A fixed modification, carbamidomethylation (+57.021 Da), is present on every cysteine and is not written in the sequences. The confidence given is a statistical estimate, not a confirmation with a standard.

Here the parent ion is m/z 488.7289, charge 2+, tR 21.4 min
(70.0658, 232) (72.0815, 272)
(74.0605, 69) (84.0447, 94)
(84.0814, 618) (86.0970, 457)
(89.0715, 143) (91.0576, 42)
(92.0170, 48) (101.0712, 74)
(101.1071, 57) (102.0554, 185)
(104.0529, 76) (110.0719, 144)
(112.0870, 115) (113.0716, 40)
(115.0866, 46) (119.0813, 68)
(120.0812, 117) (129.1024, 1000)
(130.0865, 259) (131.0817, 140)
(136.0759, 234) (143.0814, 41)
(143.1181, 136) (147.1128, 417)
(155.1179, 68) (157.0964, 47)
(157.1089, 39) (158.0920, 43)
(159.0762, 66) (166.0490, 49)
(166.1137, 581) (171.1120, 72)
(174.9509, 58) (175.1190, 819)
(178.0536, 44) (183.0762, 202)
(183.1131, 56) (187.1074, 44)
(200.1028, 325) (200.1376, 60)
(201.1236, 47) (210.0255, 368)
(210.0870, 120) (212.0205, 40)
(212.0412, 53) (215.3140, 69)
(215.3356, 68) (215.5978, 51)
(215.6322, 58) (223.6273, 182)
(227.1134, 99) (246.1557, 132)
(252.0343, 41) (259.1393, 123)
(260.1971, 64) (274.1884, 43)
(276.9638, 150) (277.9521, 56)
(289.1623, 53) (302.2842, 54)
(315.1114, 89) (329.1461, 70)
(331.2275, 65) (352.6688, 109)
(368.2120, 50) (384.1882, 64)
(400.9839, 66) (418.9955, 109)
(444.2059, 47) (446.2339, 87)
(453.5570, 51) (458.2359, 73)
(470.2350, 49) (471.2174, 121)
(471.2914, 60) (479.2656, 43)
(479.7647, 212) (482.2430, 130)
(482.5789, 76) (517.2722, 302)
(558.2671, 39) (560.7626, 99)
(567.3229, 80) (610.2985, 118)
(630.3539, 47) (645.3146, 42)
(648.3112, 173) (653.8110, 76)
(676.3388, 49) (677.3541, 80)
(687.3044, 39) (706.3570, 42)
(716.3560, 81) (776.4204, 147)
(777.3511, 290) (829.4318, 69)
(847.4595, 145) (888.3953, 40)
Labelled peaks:
175.1190: y1 +R
246.1557: y2 +A
446.2339: y4 +AE
517.2722: y5 +A
259.1393: y5(2+)
648.3112: y6 +M
777.3511: y7 +E
200.1028: b2 +AQ
329.1461: b3 +E
157.1089: y1-H2O
158.0920: y1-NH3
888.3953: y8-NH3
444.2059: y8-H2O(2+)
183.0762: b2-NH3
84.0447: imm E-H2O
101.0712: imm Q
102.0554: imm E
104.0529: imm M
112.0870: imm R-NH3
Call: AQEMAAEAR
Probability correct: 0.99
PTMs: none; Molecular formula: C38H65N13O15S; Error: -1.2 ppm; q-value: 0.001; Species: Ectocarpus siliculosus

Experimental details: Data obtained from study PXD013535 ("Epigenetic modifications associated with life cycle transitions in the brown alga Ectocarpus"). Sampled organism(s): Ectocarpus siliculosus. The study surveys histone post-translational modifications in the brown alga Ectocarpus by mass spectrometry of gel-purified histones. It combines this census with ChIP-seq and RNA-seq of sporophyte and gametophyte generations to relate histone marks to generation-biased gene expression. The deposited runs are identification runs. Recorded for this sample: strain: Ec32; material: histones from isolated nuclei; extract: acid-extracted histones, SDS-PAGE gel band, protease digest. Digest: trypsin. Data were collected with HCD fragmentation on Q Exactive HF-X.